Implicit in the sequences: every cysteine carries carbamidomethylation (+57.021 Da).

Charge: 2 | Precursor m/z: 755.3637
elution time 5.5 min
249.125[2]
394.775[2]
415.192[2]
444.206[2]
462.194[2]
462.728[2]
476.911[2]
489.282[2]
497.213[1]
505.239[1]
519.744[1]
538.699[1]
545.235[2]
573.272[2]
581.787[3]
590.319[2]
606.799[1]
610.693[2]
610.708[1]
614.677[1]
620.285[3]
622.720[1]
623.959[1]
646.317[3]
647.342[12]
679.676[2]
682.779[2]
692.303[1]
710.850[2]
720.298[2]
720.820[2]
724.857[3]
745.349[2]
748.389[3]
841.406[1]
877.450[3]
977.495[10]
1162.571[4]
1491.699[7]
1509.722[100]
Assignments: 489.282 [y4]; 590.319 [y5 +T]; 647.342 [y6 +G]; 748.389 [y7 +T]; 977.495 [y9 +TQ]; 1162.571 [y11 +GQ]; 581.787 [y11++]; 646.317 [y12++ +E]; 573.272 [y11-NH3++]; 710.850 [y13-H2O++]; 1509.722 [p]; 415.192 [internal GQTQ]; 462.194 [internal FEGQ]
Putative IDs:
1) AFEGQTQTGTRGEK 0.99
Modified residues: none; Elemental formula: C62H100N20O24; Theoretical neutral mass: 1508.7219 Da; Mass error: -6.0 ppm; Matched intensity: 74%; Backbone bonds with an ion: 7 of 13; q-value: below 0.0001; From protein: Solute carrier family 2, facilitated glucose transporter member 3 (SLC2A3, P58352); Taxon: Bos taurus; Observed mass: 1508.713 Da; Residues whose order the peaks leave open: A1-F2, G4-Q5, T6-Q7, R11-K14

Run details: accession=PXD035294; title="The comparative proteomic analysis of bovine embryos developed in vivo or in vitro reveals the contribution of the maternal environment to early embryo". The sample was taken from Bos taurus. Peptides were generated by digestion with trypsin. Acquisition was done on timsTOF.